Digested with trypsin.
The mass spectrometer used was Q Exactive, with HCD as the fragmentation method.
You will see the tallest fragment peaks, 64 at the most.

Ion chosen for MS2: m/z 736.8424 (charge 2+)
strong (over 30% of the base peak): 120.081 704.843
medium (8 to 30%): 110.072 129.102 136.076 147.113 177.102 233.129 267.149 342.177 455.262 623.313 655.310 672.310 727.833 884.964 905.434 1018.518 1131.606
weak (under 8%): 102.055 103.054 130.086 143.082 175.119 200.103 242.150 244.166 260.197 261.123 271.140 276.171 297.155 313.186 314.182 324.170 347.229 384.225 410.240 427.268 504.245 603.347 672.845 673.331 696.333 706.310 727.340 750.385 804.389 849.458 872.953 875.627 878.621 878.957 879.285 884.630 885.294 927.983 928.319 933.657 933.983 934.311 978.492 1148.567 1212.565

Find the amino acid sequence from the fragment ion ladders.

Since the precursor at m/z 736.8424 has charge 2+, its neutral mass is 1471.670 Da.

y ions read from the C-terminal end; the starting point is water plus a proton (19.018):
y1 147.113: +128.095 = K
y2 260.197: +113.084 = L/I
y3 347.229: +87.032 = S
y5 603.347: +256.118 = a mass that would fit Q + Q
y6 750.385: +147.038 = M(+15.99)
y7 849.458: +99.073 = V
y8 978.492: +129.034 = E
y10 1212.565: +234.073 = a gap that could be M(+15.99) + S
Step from the final y ion to the whole peptide (MH+): 260.11 = a gap that could be L/I + M(+15.99), or P + Y

Reading, N- to C-terminus: <260.11><234.073>EVM[+15.9949]<256.118>SLK (unresolved stretches are given as masses). Each L may be isoleucine.

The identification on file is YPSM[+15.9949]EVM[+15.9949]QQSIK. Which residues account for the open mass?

- YP: calculated 260.116, observed 260.11
- SM[+15.9949]: calculated 234.067, observed 234.073
- QQ: calculated 256.117, observed 256.118
The peptide's calculated mass is 1471.669 Da.

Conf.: 0.99
Fragment annotation: 147.113 y1; 260.197 y2; 347.229 y3; 603.347 y5; 750.385 y6; 849.458 y7; 978.492 y8; 1212.565 y10; 655.310 y11++; 261.123 b2; 129.102 y1-H2O; 130.086 y1-NH3; 1148.567 y10-CH4SO; 623.313 y11-CH4SO++; 233.129 a2; 704.843 p-CH4SO++; 727.833 p-H2O++; 102.055 imm(E); 136.076 imm(Y)